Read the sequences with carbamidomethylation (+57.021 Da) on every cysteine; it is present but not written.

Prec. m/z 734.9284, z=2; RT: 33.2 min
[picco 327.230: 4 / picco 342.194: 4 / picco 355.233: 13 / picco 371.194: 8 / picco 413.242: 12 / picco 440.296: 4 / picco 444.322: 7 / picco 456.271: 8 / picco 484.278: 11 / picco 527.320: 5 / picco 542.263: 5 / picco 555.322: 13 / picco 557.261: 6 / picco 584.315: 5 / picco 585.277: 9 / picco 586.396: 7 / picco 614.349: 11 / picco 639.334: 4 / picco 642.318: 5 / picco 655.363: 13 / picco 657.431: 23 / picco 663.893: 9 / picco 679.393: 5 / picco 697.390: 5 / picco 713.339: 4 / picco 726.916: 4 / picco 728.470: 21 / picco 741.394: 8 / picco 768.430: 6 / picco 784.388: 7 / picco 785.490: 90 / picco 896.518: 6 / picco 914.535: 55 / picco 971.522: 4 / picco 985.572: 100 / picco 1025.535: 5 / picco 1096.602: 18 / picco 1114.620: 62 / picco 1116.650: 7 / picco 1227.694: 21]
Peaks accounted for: {"444.322": "y4", "586.396": "y6 +AA", "657.431": "y7 +A", "728.470": "y8 +A", "785.490": "y9 +G", "914.535": "y10 +E", "985.572": "y11 +A", "1114.620": "y12 +E", "1227.694": "y13 +L", "614.349": "y13^2+", "663.893": "y14^2+ +V", "355.233": "b4", "484.278": "b5 +E", "555.322": "b6 +A", "1025.535": "b12", "896.518": "y10-18", "1096.602": "y12-18", "655.363": "y14-17^2+", "527.320": "a6", "413.242": "internal-AVLE"}
Proposed peptide: AAVLEAEGAAAAILAK (confident, 99%)
Modified residues: none
Error: +8.5 ppm
Share of listed intensity explained: 82%
Bond coverage: 10 of 15
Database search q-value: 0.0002
Order not fixed by the main ion series: I13-K16

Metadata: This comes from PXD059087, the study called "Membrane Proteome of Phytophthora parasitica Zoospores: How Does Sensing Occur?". The sample was obtained from Phytophthora nicotianae. Conditions of this sample: material: zoospore flagella membrane fraction; time: zoospore stage; medium: V8 liquid medium, then 2% water agar for 7 days, zoospores released in water; extract: membrane-enriched (Mem-PER), SDS-PAGE gel band in-gel tryptic digest. Enzyme used for proteolysis: trypsin. The peptides were measured on timsTOF Pro.